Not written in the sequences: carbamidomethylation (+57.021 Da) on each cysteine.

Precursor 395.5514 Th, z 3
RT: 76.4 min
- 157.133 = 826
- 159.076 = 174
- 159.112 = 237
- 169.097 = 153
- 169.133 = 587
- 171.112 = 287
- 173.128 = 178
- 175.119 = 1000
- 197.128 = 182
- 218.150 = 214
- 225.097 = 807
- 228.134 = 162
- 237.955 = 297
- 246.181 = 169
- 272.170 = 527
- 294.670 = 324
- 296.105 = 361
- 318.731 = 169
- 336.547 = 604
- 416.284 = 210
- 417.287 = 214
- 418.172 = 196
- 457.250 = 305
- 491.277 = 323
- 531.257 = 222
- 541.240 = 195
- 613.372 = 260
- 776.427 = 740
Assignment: ALSHYEVIPR - fairly high
Modifications: none
Formula: C54H85N15O15
Theoretical neutral mass: 1183.6350 Da
Mass error: -2.2 ppm
Matched intensity: 37%
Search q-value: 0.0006
From protein: tRNA threonylcarbamoyladenosine biosynthesis protein TsaB (PA3685, Q9HXV5)
Residues: 24-33
Organism: Pseudomonas aeruginosa
Peak labels: 175.119 (y1+), 272.170 (y2+), 613.372 (y5+), 776.427 (y6+), 457.250 (b8++), 157.133 (a2+)

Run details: The sample originates from Pseudomonas aeruginosa PAO1. Experimental condition: material: cells; medium: M9 minimal medium; time: 16 h (mid-log phase). Proteolytic enzyme: trypsin. Note that the instrument was Q Exactive.